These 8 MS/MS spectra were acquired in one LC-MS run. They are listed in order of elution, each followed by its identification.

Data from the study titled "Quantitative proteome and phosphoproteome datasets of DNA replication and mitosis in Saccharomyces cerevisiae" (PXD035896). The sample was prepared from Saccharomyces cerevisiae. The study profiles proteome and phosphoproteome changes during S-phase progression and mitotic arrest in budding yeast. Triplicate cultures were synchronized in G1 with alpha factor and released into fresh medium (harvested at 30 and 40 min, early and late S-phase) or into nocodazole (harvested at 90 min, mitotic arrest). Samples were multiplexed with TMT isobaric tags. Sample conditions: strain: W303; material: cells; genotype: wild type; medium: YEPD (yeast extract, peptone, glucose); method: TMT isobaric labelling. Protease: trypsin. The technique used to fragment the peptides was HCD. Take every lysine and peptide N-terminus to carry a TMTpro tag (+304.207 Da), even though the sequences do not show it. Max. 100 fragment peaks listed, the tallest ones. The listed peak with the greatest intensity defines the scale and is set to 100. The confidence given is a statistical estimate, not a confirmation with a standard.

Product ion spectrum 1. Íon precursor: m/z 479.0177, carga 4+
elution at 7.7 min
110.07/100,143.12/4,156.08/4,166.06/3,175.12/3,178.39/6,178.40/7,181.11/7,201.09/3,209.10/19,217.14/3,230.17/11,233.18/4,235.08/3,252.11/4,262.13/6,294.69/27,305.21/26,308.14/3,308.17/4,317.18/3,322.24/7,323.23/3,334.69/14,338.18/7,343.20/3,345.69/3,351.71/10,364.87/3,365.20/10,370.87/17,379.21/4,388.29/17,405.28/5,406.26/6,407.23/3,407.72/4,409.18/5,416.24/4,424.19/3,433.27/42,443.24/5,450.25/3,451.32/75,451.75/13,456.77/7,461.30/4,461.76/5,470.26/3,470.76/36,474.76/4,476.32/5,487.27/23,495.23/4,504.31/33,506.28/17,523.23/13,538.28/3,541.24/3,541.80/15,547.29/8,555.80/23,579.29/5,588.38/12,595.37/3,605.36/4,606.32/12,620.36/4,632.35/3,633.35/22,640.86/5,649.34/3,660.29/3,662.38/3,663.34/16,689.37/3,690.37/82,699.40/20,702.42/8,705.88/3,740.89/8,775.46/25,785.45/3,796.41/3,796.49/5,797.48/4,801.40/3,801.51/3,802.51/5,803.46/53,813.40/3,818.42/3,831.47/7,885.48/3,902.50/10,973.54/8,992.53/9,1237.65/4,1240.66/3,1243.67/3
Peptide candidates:
1. QAEGIHAAENHK: 0.99
PTMs: only the fixed ones
Elemental formula: C70[13C]14H135N21[15N]4O25
Theoretical neutral mass: 1912.0412 Da
Explained intensity: 76%
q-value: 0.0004
What each peak is:
ion	m/z
H immonium	110.07
b4	690.37
y1	451.32
b5	803.46
b1	433.27
b6^2	470.76
b2	504.31
y2^2	294.69
whole tag	305.21
a5	775.46
y7^2	555.80
y6^2	487.27
b3	633.35
HA internal	209.10
b7^2	506.28
y7^3	370.87
b10^2	663.34
b8^2	541.80
y5^2	451.75
b9^2	606.32
y2	588.38
y3^2	351.71
y5	902.50
y3	702.42
y11^2	740.89
y6	973.54
y7-NH3^2	547.29
y4	831.47
HA-CO internal	181.11
a1	405.28
y9^2	640.86
a2	476.32
b6-H2O^2	461.76
y5-NH3^2	443.24
HAAE internal	409.18
GIH internal	308.17
NH internal	252.11
y4^2	416.24
y4-NH3^2	407.72
a3	605.36
precursor-NH3^4	474.76
GIHA internal	379.21
b5-H2O	785.45
AE internal	201.09
a4	662.38
y9-NH3^2	632.35
y4-H2O^2	407.23
y3-NH3^2	343.20
y5-NH3	885.48

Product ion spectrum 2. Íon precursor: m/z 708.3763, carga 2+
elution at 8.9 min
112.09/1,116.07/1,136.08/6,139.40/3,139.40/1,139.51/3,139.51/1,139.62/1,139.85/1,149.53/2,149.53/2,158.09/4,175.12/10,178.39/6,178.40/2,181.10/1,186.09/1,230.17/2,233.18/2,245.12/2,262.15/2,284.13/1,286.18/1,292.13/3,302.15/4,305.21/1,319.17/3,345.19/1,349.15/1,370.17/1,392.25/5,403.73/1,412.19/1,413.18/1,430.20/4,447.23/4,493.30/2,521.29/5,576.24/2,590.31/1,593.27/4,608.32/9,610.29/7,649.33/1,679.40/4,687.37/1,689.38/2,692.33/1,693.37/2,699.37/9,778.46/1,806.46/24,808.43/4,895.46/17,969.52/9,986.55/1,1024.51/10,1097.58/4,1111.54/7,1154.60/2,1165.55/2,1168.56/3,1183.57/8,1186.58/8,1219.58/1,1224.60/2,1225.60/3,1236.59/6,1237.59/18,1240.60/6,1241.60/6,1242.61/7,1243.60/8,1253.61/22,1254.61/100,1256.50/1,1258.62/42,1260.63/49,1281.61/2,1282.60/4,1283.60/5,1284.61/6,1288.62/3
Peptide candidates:
1. SESVVYQGSR: 0.99
PTMs: only the fixed ones
Elemental formula: C54[13C]7H99N15[15N]2O21
Theoretical neutral mass: 1414.7377 Da
Explained intensity: 30%
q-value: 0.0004
What each peak is:
ion	m/z
b5	806.46
y8	895.46
y1	175.12
y9	1024.51
precursor-H2O^2	699.37
b6	969.52
b3	608.32
y5	610.29
Y immonium	136.08
b2	521.29
b1	392.25
b7	1097.58
y3-NH3	302.15
y4-NH3	430.20
y4	447.23
y7	808.43
y5-NH3	593.27
y1-NH3	158.09
y3	319.17
b4-H2O	689.38
y2-NH3	245.12
b8	1154.60
a2	493.30
y2	262.15
b9-NH3	1224.60
whole tag	305.21
YQG internal	349.15
y6-NH3	692.33
SVV internal	286.18
a5	778.46
b3-H2O	590.31
R-NH3 immonium	112.09

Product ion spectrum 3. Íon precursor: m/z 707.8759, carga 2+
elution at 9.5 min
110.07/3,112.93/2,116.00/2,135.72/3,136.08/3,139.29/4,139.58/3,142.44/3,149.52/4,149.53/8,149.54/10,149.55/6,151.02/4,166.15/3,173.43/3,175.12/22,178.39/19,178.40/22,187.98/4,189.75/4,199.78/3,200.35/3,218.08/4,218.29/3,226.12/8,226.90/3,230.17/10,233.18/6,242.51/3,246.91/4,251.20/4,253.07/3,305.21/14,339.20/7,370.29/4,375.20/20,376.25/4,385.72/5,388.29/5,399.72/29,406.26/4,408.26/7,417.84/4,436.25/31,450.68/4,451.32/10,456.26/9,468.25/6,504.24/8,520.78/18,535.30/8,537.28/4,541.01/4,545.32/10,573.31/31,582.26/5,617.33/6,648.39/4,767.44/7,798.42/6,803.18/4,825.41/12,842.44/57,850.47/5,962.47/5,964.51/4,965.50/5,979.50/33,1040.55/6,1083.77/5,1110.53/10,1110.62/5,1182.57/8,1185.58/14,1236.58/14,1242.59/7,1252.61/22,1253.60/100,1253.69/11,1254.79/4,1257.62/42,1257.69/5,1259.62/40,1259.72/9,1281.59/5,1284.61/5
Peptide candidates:
1. MHPQLEAER: 0.99
PTMs: only the fixed ones
Elemental formula: C54[13C]7H100N16[15N]2O18S
Theoretical neutral mass: 1413.7359 Da
Explained intensity: 38%
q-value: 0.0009
What each peak is:
ion	m/z
y7	842.44
y8	979.50
b2	573.31
b1	436.25
b4^2	399.72
y1	175.12
y3	375.20
b6^2	520.78
whole tag	305.21
y7-NH3	825.41
a2	545.32
b5^2	456.26
y4	504.24
PQL internal	339.20
a1	408.26
b6	1040.55
PQLE internal	468.25
b4	798.42
y5	617.33
y8-NH3	962.47
H immonium	110.07

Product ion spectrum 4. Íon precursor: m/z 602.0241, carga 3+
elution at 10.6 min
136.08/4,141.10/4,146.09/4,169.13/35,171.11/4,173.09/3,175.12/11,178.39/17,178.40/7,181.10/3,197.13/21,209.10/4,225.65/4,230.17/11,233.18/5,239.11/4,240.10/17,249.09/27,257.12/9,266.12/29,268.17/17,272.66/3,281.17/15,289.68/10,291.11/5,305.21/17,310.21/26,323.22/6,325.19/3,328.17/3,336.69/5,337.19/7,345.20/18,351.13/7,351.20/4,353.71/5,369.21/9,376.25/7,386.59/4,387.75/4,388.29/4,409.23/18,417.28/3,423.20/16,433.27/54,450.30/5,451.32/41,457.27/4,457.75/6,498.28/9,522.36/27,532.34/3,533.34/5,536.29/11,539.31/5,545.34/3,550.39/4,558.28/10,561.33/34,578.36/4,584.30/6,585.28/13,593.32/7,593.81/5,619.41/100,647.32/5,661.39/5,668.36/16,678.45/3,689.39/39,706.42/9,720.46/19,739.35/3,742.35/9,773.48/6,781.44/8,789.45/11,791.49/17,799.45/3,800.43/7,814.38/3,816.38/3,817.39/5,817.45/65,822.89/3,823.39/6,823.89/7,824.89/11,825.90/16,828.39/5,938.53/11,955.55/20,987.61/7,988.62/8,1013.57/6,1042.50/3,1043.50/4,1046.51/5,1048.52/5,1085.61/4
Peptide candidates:
1. QQQQPVATPAK: 0.99
PTMs: only the fixed ones
Elemental formula: C67[13C]14H136N18[15N]4O23
Theoretical neutral mass: 1803.0500 Da
Explained intensity: 52%
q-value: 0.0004
What each peak is:
ion	m/z
y3	619.41
b4	817.45
b1	433.27
y1	451.32
b3	689.39
PV-CO internal	169.13
b2	561.33
y2	522.36
y3^2	310.21
PV internal	197.13
y4	720.46
PVA internal	268.17
y5	791.49
whole tag	305.21
a4	789.45
QQ internal	257.12
PVAT internal	369.21
y7+i	988.62
y7	987.61
b4-NH3	800.43
y5-H2O	773.48
b6	1013.57
a3	661.39
a2	533.34
VA internal	171.11
QPV internal	325.19
AT internal	173.09

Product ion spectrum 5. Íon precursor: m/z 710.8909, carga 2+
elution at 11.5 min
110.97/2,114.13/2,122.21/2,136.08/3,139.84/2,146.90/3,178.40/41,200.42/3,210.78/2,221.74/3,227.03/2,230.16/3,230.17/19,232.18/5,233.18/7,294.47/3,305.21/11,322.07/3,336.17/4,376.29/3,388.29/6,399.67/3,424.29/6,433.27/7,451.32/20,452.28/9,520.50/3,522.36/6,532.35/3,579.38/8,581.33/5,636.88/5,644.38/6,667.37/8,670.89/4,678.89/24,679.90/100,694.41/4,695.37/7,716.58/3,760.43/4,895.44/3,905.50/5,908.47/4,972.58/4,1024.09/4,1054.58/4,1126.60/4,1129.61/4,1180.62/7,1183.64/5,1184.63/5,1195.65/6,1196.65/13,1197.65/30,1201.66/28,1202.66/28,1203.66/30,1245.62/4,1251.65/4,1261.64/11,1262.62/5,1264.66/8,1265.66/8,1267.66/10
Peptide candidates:
1. FENM(ox)GAK: 0.90
PTMs: oxidation on M4
Elemental formula: C50[13C]14H103N11[15N]4O18S
Theoretical neutral mass: 1419.7677 Da
Explained intensity: 18%
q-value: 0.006
What each peak is:
ion	m/z
precursor-CH4SO^2	678.89
y1	451.32
whole tag	305.21
b1	452.28
y3	579.38
a3	667.37
b3	695.37
y2	522.36
a1	424.29
b2	581.33
y6-CH4SO	905.50

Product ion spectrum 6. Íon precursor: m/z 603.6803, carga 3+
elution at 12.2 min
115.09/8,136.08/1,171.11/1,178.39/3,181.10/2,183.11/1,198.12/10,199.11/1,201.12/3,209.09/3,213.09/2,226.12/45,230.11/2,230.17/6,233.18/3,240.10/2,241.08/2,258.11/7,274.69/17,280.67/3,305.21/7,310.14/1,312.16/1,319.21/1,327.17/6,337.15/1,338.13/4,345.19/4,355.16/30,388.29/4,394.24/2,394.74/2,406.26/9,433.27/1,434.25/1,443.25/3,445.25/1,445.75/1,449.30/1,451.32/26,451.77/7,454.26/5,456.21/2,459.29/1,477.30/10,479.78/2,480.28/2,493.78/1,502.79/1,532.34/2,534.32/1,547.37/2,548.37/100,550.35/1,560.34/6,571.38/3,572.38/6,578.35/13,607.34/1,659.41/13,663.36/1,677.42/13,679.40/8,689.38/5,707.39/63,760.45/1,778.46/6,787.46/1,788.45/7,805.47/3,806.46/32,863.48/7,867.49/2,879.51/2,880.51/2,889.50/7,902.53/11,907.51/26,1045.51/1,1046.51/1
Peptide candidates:
1. TATEVTPQEPK: 0.99
PTMs: only the fixed ones
Elemental formula: C67[13C]14H135N15[15N]4O26
Theoretical neutral mass: 1808.0177 Da
Explained intensity: 85%
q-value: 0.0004
What each peak is:
ion	m/z
y2	548.37
b4	707.39
PQ internal	226.12
b5	806.46
PQE internal	355.16
y1	451.32
b6	907.51
y2^2	274.69
y3	677.42
b3	578.35
y3-H2O	659.41
y5	902.53
b2	477.30
PQ-CO internal	198.12
b1	406.26
a4	679.40
b6-H2O	889.50
QE internal	258.11
y5^2	451.77
b5-H2O	788.45
whole tag	305.21
a5	778.46
b3-H2O	560.34
TPQ internal	327.17
b4-H2O	689.38
VT internal	201.12
y5-NH3^2	443.25
y4	805.47
a6+i	880.51
a6	879.51
y4-H2O^2	394.24
QE-CO internal	230.11
QE-H2O internal	240.10
TP-H2O internal	181.10
TPQE internal	456.21
TP internal	199.11
y8-H2O^2	607.34
PQE-H2O internal	337.15
y4-H2O	787.46
a2	449.30
a3	550.35
y6-NH3^2	493.78
VT-H2O internal	183.11
b2-H2O	459.29
TP-CO internal	171.11

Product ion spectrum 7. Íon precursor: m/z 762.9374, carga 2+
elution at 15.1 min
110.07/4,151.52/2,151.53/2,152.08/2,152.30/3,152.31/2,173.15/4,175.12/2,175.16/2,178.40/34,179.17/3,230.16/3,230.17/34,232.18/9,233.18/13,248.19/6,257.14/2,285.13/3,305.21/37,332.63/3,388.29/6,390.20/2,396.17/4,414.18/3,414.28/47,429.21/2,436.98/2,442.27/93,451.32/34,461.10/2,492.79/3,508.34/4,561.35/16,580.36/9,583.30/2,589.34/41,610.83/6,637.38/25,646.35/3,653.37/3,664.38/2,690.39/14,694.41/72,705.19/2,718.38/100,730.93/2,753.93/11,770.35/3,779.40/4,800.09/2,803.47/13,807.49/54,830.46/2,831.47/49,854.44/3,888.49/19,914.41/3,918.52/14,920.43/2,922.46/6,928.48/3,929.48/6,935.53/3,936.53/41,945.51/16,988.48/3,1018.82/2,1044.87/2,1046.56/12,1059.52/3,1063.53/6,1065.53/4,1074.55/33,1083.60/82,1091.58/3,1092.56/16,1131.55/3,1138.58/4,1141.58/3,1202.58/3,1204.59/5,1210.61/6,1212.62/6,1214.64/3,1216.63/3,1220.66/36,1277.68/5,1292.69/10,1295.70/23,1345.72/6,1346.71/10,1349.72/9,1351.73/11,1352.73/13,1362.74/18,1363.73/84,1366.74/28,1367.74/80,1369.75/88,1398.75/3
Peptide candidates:
1. HFELGGEK: 0.99
PTMs: only the fixed ones
Elemental formula: C57[13C]14H111N13[15N]4O19
Theoretical neutral mass: 1523.8593 Da
Explained intensity: 54%
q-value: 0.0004
What each peak is:
ion	m/z
b3	718.38
b1	442.27
y7	1083.60
y4	694.41
y5	807.49
b4	831.47
a1	414.28
b2	589.34
y6	936.53
whole tag	305.21
y1	451.32
b7	1074.55
y3	637.38
b5	888.49
b6	945.51
a2	561.35
y6-H2O	918.52
a3	690.39
a4	803.47
a7	1046.56
precursor-H2O^2	753.93
y2	580.36
H immonium	110.07
FEL internal	390.20

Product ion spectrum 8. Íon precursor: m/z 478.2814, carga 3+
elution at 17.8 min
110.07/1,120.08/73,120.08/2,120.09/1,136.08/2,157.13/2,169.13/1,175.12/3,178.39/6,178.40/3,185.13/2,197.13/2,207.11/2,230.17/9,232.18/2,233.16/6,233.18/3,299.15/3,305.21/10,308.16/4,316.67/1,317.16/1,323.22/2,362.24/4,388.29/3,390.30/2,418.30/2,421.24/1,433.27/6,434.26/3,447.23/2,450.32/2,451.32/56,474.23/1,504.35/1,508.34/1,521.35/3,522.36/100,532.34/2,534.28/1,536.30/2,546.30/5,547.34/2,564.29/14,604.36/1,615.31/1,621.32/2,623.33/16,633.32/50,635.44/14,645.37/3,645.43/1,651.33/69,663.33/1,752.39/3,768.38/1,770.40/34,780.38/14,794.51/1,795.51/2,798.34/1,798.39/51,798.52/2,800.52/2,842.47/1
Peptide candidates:
1. GDSSFIAK: 0.99
PTMs: only the fixed ones
Elemental formula: C52[13C]14H107N11[15N]4O19
Theoretical neutral mass: 1431.8219 Da
Explained intensity: 82%
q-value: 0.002
What each peak is:
ion	m/z
y2	522.36
F immonium	120.08
b4	651.33
y1	451.32
b5	798.39
b4-H2O	633.32
a5	770.40
a4	623.33
b5-H2O	780.38
b3	564.29
y3	635.44
whole tag	305.21
b1	362.24
IA-CO internal	157.13
y7^2	536.30
IA internal	185.13
y2-H2O	504.35